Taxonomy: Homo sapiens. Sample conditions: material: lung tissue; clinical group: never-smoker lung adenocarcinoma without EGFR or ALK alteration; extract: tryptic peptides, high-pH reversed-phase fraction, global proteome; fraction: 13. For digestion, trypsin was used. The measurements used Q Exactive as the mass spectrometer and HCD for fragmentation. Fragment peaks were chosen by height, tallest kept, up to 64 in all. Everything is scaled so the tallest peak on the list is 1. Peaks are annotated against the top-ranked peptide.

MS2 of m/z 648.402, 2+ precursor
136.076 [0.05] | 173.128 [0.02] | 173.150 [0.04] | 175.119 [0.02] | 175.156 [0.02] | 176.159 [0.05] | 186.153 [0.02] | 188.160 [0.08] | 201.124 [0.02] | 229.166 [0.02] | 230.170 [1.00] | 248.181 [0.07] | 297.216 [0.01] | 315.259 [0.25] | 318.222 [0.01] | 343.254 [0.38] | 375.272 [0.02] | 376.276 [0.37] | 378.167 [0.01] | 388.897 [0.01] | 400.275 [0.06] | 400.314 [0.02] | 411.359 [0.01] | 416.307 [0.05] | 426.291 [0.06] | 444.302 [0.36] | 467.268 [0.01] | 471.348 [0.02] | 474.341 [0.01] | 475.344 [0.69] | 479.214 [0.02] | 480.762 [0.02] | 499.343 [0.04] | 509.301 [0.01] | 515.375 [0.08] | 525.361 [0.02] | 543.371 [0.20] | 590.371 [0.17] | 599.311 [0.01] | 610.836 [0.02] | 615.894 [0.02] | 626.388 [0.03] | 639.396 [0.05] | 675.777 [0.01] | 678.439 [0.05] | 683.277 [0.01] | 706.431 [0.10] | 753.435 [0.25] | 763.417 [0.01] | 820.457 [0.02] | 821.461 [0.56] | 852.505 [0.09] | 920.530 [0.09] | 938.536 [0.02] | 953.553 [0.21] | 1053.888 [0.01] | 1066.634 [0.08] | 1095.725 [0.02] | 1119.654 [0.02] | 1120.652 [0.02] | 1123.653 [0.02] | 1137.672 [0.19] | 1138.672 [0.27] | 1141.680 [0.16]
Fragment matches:
m/z 136.076: Y immonium
m/z 173.128: internal TV-CO
m/z 201.124: internal TV
m/z 230.170: whole tag
m/z 315.259: a1
m/z 343.254: b1
m/z 376.276: y1
m/z 378.167: internal VYD
m/z 416.307: a2
m/z 426.291: b2-H2O
m/z 444.302: b2
m/z 475.344: y2
m/z 479.214: internal TVYD
m/z 515.375: a3
m/z 525.361: b3-H2O
m/z 543.371: b3
m/z 590.371: y3
m/z 639.396: parent-H2O^2
m/z 678.439: a4
m/z 706.431: b4
m/z 753.435: y4
m/z 821.461: b5
m/z 852.505: y5
m/z 920.530: b6
m/z 953.553: y6
Best match: [TMT6plex]-LTVYDVK[TMT6plex], probability 99%
PTMs: a TMT 6/10/11-plex tag on the N-terminus and a TMT 6/10/11-plex tag on K7
Chemical formula: C55[13C]8H104N10[15N]2O16
Monoisotopic mass: 1294.7902 Da
Bond coverage: 6 of 6
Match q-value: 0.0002
Measured neutral mass: 1294.789 Da
Order taken from the database: none